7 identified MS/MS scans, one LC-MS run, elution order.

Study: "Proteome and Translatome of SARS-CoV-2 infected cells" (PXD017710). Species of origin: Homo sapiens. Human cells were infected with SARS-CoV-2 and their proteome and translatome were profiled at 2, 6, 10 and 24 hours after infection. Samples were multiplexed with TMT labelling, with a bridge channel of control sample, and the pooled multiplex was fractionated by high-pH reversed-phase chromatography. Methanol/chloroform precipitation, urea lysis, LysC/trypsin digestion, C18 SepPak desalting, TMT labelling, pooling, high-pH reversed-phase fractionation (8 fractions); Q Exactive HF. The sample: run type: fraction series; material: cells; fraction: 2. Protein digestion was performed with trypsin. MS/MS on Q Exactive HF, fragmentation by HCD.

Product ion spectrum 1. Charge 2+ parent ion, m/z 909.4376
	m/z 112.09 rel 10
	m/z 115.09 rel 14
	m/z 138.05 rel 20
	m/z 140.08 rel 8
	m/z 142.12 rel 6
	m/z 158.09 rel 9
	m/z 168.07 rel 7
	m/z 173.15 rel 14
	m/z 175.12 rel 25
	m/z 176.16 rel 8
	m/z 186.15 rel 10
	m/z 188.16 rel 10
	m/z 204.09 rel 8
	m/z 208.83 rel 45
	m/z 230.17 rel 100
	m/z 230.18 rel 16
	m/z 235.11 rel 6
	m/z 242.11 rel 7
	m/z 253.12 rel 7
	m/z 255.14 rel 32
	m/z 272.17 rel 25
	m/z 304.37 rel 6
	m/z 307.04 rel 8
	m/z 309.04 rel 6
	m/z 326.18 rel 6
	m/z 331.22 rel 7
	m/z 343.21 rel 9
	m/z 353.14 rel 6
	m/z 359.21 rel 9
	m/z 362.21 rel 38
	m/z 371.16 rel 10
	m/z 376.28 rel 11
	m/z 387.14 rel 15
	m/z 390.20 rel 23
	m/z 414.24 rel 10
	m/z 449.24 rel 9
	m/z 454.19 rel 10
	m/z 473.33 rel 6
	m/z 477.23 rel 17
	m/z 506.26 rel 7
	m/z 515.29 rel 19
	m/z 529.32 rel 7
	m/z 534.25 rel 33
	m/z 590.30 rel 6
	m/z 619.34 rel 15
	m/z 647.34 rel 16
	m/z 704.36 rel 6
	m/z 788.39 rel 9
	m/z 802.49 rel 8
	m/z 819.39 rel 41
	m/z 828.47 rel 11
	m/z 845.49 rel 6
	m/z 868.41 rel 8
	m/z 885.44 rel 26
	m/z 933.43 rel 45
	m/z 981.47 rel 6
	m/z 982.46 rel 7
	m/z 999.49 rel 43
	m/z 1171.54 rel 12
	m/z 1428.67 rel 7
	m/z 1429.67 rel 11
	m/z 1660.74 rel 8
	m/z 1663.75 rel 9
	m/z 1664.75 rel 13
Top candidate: [TMT6plex]-C[Carbamidomethyl]SGIGDNPGSETAAPR
ID confidence: firm, 99%
Could also be: none in contention
Modifications: a TMT 6/10/11-plex tag on the N-terminus and carbamidomethylation on C1
Calculated mass: 1816.8577 Da
Bond coverage: 13 of 15
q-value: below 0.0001
Protein: Lipopolysaccharide-responsive and beige-like anchor protein (LRBA, P50851)
Annotated peaks: 112.09 = immonium R-NH3, 158.09 = y(1)-NH3+, 175.12 = y(1)+, 230.17 = whole tag, 242.11 = int(PGS), 255.14 = y(2)-NH3+, 272.17 = y(2)+, 326.18 = y(3)-NH3+, 343.21 = y(3)+, 362.21 = a(1)+, 371.16 = int(PGSE), 390.20 = b(1)+, 414.24 = y(4)+, 449.24 = a(2)+, 477.23 = b(2)+, 506.26 = a(3)+, 515.29 = y(5)+, 534.25 = b(3)+, 619.34 = a(4)+, 647.34 = b(4)+, 704.36 = b(5)+, 788.39 = y(8)+, 819.39 = b(6)+, 868.41 = y(9)-NH3+, 885.44 = y(9)+, 933.43 = b(7)+, 981.47 = y(10)-H2O+, 982.46 = y(10)-NH3+, 999.49 = y(10)+, 1171.54 = y(12)+, 1428.67 = y(15)+, 1429.67 = y(15)+ iso1

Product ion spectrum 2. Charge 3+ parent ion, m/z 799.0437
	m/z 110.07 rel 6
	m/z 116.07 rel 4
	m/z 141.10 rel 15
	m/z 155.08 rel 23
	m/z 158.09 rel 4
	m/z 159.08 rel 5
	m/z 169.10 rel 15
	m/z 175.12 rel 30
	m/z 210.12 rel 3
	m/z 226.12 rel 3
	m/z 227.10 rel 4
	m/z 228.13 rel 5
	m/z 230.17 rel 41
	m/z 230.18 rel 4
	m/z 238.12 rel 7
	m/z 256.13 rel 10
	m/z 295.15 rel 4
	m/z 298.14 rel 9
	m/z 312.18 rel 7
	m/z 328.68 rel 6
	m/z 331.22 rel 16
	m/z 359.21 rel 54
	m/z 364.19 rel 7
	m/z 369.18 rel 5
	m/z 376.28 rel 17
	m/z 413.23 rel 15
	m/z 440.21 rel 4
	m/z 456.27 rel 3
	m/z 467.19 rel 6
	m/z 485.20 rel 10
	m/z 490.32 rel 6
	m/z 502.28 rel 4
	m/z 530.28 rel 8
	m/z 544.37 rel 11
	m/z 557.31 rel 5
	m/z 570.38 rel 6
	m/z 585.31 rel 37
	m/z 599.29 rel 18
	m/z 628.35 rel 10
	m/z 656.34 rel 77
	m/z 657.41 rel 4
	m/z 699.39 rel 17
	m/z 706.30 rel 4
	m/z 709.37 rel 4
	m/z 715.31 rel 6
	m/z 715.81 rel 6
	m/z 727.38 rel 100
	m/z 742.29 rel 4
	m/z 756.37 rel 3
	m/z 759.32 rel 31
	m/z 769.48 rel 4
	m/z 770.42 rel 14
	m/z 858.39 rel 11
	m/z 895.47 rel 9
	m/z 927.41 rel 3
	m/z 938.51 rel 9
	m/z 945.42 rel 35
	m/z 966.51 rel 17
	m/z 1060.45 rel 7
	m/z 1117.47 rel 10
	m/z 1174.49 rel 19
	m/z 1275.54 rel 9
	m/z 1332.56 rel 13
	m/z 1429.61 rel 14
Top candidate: [TMT6plex]-EPEAAAPAPGTGGDSVC[Carbamidomethyl]GETHR
ID confidence: firm, 99%
Could also be: none in contention
Modifications: a TMT 6/10/11-plex tag on the N-terminus and carbamidomethylation on C17
Calculated mass: 2394.1073 Da
Bond coverage: 19 of 21
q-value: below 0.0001
Protein: Golgin subfamily A member 2 (GOLGA2, Q08379)
Annotated peaks: 110.07 = immonium H, 141.10 = int(AP-CO), 155.08 = int(PG), 158.09 = y(1)-NH3+, 159.08 = int(GT), 169.10 = int(AP), 175.12 = y(1)+, 226.12 = int(APG), 227.10 = int(PE), 230.17 = whole tag, 238.12 = int(PGT-H2O), 256.13 = int(PGT), 295.15 = y(2)-NH3+, 298.14 = int(PEA), 312.18 = y(2)+, 331.22 = a(1)+, 359.21 = b(1)+, 369.18 = int(PEAA), 413.23 = y(3)+, 440.21 = int(PEAAA), 456.27 = b(2)+, 485.20 = int(PGTGGD), 557.31 = a(3)+, 585.31 = b(3)+, 599.29 = y(5)+, 628.35 = a(4)+, 656.34 = b(4)+, 699.39 = a(5)+, 706.30 = y(14)-H2O++, 709.37 = b(5)-H2O+, 715.31 = y(14)++, 715.81 = y(14)++ iso1, 727.38 = b(5)+, 742.29 = y(6)-NH3+, 759.32 = y(6)+, 858.39 = y(7)+, 895.47 = b(7)+, 927.41 = y(8)-H2O+, 938.51 = a(8)+, 945.42 = y(8)+, 966.51 = b(8)+, 1060.45 = y(9)+, 1117.47 = y(10)+, 1174.49 = y(11)+, 1275.54 = y(12)+, 1332.56 = y(13)+, 1429.61 = y(14)+

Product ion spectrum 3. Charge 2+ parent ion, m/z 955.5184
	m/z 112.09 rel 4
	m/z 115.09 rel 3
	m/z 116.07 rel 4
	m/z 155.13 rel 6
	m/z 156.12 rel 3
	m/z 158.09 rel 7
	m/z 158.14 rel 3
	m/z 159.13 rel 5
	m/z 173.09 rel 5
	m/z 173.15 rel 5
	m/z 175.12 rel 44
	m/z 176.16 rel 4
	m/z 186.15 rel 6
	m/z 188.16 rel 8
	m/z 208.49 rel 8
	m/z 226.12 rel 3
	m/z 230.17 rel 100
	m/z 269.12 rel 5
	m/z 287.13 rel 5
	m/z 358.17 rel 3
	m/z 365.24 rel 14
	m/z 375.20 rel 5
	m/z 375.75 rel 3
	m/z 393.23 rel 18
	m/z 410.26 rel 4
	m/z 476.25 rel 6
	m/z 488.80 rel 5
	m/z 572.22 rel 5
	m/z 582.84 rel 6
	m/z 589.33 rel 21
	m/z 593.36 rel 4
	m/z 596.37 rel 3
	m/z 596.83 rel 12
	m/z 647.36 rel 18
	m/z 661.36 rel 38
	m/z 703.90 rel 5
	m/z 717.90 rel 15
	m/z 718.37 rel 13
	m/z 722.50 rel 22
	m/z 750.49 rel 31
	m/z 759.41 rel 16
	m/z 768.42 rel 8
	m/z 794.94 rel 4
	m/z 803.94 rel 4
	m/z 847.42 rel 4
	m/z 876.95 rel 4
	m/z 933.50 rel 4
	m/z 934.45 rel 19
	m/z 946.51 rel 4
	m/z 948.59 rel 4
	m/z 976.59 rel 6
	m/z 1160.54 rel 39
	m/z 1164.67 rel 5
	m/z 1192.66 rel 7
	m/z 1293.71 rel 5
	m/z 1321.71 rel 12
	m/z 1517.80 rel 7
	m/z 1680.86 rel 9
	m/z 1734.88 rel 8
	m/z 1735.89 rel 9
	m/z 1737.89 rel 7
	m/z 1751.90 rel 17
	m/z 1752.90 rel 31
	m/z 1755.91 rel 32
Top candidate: [TMT6plex]-YK[TMT6plex]PESEELTAER
ID confidence: firm, 99%
Could also be: none in contention
Modifications: a TMT 6/10/11-plex tag on the N-terminus and a TMT 6/10/11-plex tag on K2
Calculated mass: 1909.0199 Da
Bond coverage: 10 of 11
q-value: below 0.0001
Protein: Protein disulfide-isomerase (P4HB, P07237)
Annotated peaks: 112.09 = immonium R-NH3, 158.09 = y(1)-NH3+, 173.09 = int(TA), 175.12 = y(1)+, 230.17 = whole tag, 287.13 = y(2)-NH3+, 358.17 = y(3)-NH3+, 365.24 = a(1)+, 375.20 = y(3)+, 393.23 = b(1)+, 476.25 = y(4)+, 572.22 = int(PESEE), 589.33 = y(5)+, 596.83 = b(6)++, 661.36 = b(7)++, 717.90 = b(8)++, 718.37 = y(6)+, 722.50 = a(2)+, 750.49 = b(2)+, 768.42 = b(9)++, 794.94 = b(10)-H2O++, 803.94 = b(10)++, 847.42 = y(7)+, 934.45 = y(8)+, 946.51 = parent-H2O++, 948.59 = a(4)+, 976.59 = b(4)+, 1160.54 = y(10)+, 1164.67 = a(6)+, 1192.66 = b(6)+, 1293.71 = a(7)+, 1321.71 = b(7)+, 1517.80 = y(11)+

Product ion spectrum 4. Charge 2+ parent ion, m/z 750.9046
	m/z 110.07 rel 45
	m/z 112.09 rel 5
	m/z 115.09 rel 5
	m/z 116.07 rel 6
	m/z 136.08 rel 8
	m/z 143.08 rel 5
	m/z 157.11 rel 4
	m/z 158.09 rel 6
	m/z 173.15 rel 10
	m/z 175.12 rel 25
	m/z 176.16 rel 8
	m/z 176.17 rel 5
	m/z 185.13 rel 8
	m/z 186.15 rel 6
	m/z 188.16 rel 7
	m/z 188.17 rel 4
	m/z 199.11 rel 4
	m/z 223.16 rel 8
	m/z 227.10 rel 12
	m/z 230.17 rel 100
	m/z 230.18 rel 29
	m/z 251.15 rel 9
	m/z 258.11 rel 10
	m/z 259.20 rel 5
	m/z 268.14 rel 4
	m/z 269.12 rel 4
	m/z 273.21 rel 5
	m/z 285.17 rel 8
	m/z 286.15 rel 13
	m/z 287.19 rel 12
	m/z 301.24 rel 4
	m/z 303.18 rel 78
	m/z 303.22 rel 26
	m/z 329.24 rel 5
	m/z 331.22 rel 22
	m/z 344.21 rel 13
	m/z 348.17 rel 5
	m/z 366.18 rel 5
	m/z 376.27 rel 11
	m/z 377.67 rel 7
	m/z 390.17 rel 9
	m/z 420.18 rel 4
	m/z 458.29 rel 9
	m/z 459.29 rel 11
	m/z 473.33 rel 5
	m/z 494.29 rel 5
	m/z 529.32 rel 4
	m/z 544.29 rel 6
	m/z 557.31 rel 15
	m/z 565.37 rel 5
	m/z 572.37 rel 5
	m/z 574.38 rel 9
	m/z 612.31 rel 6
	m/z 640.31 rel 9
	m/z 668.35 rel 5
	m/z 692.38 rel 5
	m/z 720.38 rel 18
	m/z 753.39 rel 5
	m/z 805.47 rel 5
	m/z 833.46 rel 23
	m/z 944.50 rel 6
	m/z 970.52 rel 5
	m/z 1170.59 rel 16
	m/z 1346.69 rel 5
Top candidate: [TMT6plex]-TPEYLHIDQR
ID confidence: firm, 99%
Could also be: none in contention
Modifications: a TMT 6/10/11-plex tag on the N-terminus
Calculated mass: 1499.7935 Da
Bond coverage: 7 of 9
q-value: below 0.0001
Protein: GTP-binding protein 1 (GTPBP1, O00178)
Annotated peaks: 110.07 = immonium H, 112.09 = immonium R-NH3, 136.08 = immonium Y, 157.11 = y(1)-H2O+, 158.09 = y(1)-NH3+, 175.12 = y(1)+, 199.11 = int(PE-CO), 223.16 = int(LH-CO), 227.10 = int(PE), 230.17 = whole tag, 251.15 = int(LH), 285.17 = y(2)-H2O+, 286.15 = y(2)-NH3+, 303.18 = y(2)+, 303.22 = a(1)+, 331.22 = b(1)+, 366.18 = int(HID), 390.17 = int(PEY), 529.32 = a(3)+, 557.31 = b(3)+, 640.31 = int(PEYLH), 668.35 = y(5)+, 692.38 = a(4)+, 720.38 = b(4)+, 753.39 = int(PEYLHI), 805.47 = a(5)+, 833.46 = b(5)+, 944.50 = y(7)+, 970.52 = b(6)+, 1170.59 = y(9)+

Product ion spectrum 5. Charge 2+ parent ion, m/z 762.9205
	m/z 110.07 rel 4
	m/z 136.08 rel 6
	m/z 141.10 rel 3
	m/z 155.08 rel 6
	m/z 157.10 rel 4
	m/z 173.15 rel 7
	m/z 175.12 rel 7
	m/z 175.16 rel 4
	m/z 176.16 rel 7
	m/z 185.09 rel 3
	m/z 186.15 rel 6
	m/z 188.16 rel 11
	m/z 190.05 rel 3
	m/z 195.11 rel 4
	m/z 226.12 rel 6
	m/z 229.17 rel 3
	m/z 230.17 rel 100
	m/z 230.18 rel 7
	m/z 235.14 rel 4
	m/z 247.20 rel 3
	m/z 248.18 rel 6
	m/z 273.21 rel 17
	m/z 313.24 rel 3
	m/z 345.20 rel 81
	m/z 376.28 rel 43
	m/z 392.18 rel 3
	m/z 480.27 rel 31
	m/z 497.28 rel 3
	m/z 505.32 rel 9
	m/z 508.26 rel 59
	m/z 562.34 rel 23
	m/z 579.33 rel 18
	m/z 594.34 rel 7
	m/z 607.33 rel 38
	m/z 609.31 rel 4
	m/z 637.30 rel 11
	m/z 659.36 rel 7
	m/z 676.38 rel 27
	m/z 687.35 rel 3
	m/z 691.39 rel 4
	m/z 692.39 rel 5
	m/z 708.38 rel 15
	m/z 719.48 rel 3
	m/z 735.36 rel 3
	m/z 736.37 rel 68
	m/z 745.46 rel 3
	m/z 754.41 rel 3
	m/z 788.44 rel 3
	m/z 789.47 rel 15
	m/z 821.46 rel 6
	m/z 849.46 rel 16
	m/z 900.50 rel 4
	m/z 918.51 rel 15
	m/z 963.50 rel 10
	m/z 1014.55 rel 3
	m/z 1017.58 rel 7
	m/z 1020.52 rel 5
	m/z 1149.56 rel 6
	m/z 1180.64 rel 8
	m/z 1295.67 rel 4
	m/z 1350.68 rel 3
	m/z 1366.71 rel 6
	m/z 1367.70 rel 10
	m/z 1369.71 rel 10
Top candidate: [TMT6plex]-DYVEINGEK[TMT6plex]
ID confidence: firm, 99%
Could also be: none in contention
Modifications: a TMT 6/10/11-plex tag on the N-terminus and a TMT 6/10/11-plex tag on K9
Calculated mass: 1523.8237 Da
Bond coverage: 8 of 8
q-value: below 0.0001
Protein: Suppressor of tumorigenicity 14 protein (ST14, Q9Y5Y6)
Annotated peaks: 136.08 = immonium Y, 230.17 = whole tag, 345.20 = b(1)+, 376.28 = y(1)+, 392.18 = int(YVE), 480.27 = a(2)+, 505.32 = y(2)+, 508.26 = b(2)+, 562.34 = y(3)+, 579.33 = a(3)+, 607.33 = b(3)+, 659.36 = y(4)-NH3+, 676.38 = y(4)+, 708.38 = a(4)+, 736.37 = b(4)+, 754.41 = parent-NH3++, 789.47 = y(5)+, 821.46 = a(5)+, 849.46 = b(5)+, 900.50 = y(6)-H2O+, 918.51 = y(6)+, 963.50 = b(6)+, 1017.58 = y(7)+, 1020.52 = b(7)+, 1149.56 = b(8)+, 1180.64 = y(8)+
Likely interfering peptide: [TMT6plex]-DYEPPSPSPAPGAPPPPPQR (3+), giving 175.12 = y(1)+, 497.28 = y(4)+, 594.34 = y(5)+, 637.30 = b(3)+, 691.39 = y(6)+, 788.44 = y(7)+

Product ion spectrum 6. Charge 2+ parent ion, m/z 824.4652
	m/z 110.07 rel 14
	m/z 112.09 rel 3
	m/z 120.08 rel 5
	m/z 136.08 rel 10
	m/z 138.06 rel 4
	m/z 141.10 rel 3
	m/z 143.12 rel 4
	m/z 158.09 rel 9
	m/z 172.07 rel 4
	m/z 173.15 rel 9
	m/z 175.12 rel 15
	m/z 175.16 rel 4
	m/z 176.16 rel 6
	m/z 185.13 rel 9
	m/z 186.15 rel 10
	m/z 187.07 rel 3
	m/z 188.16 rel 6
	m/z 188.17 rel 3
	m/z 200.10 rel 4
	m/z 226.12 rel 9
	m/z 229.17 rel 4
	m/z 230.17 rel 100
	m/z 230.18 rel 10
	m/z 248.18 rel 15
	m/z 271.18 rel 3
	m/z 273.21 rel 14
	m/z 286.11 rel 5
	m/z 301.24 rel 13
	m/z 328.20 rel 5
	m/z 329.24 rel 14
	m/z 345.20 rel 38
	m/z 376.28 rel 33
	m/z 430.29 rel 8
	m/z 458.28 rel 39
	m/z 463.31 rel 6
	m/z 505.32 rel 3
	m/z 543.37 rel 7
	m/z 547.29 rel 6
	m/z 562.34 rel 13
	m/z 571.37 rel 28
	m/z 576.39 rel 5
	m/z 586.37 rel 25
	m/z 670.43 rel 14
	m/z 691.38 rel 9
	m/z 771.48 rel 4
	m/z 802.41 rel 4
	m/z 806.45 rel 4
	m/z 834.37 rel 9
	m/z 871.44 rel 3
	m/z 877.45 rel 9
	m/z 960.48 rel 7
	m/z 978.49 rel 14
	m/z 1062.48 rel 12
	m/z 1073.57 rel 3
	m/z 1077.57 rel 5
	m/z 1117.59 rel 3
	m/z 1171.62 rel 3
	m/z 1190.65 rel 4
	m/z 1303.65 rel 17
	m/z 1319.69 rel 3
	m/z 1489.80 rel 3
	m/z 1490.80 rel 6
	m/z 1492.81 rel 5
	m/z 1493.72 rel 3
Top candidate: [TMT6plex]-VELVTGEEGEK[TMT6plex]
ID confidence: firm, 99%
Could also be: none in contention
Modifications: a TMT 6/10/11-plex tag on the N-terminus and a TMT 6/10/11-plex tag on K11
Calculated mass: 1646.9133 Da
Bond coverage: 9 of 10
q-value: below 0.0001
Annotated peaks: 230.17 = whole tag, 301.24 = a(1)+, 329.24 = b(1)+, 376.28 = y(1)+, 430.29 = a(2)+, 458.28 = b(2)+, 505.32 = y(2)+, 543.37 = a(3)+, 562.34 = y(3)+, 571.37 = b(3)+, 670.43 = b(4)+, 691.38 = y(4)+, 771.48 = b(5)+, 802.41 = y(5)-H2O+, 877.45 = y(6)+, 960.48 = y(7)-H2O+, 978.49 = y(7)+, 1077.57 = y(8)+, 1190.65 = y(9)+, 1319.69 = y(10)+

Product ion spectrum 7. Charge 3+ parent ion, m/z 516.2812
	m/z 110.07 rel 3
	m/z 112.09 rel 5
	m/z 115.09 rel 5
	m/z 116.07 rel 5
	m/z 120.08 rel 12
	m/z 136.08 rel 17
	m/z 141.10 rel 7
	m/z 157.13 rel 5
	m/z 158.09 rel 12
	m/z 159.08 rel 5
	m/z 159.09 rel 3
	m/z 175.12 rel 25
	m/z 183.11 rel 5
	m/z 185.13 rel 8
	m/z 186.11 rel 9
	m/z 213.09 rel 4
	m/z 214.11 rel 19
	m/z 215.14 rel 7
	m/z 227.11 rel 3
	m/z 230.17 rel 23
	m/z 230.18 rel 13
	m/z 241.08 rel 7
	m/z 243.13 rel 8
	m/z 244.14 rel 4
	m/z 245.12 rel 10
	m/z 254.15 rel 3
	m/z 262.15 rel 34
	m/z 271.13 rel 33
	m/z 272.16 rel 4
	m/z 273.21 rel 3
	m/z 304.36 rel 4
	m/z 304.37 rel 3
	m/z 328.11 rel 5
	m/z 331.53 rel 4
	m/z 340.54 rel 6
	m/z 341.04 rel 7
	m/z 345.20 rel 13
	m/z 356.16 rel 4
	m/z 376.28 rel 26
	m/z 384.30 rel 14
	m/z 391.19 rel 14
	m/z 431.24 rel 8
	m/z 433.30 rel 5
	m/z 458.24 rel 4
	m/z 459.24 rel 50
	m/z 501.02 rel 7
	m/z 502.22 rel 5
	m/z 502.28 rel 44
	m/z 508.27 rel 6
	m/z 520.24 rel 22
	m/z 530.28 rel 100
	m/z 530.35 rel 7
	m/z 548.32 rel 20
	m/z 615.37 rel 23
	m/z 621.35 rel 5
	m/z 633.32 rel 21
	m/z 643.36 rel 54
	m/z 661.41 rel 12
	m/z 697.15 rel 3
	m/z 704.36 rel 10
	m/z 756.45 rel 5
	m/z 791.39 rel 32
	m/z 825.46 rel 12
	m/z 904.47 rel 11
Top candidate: [TMT6plex]-DNALLSAIEESR
ID confidence: firm, 99%
Could also be: none in contention
Modifications: a TMT 6/10/11-plex tag on the N-terminus
Calculated mass: 1545.8201 Da
Bond coverage: 11 of 11
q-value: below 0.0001
Protein: Nuclear pore complex protein Nup93 (NUP93, Q8N1F7)
Annotated peaks: 112.09 = immonium R-NH3, 157.13 = int(AL-CO), 158.09 = y(1)-NH3+, 159.08 = int(SA), 175.12 = y(1)+, 185.13 = int(AL), 215.14 = int(IE-CO), 230.17 = whole tag, 243.13 = int(IE), 244.14 = y(2)-H2O+, 245.12 = y(2)-NH3+, 254.15 = int(LSA-H2O), 262.15 = y(2)+, 272.16 = int(LSA), 345.20 = b(1)+, 391.19 = y(3)+, 431.24 = a(2)+, 459.24 = b(2)+, 502.22 = y(4)-H2O+, 502.28 = a(3)+, 520.24 = y(4)+, 530.28 = b(3)+, 615.37 = a(4)+, 633.32 = y(5)+, 643.36 = b(4)+, 704.36 = y(6)+, 756.45 = b(5)+, 791.39 = y(7)+, 825.46 = b(6)-H2O+, 904.47 = y(8)+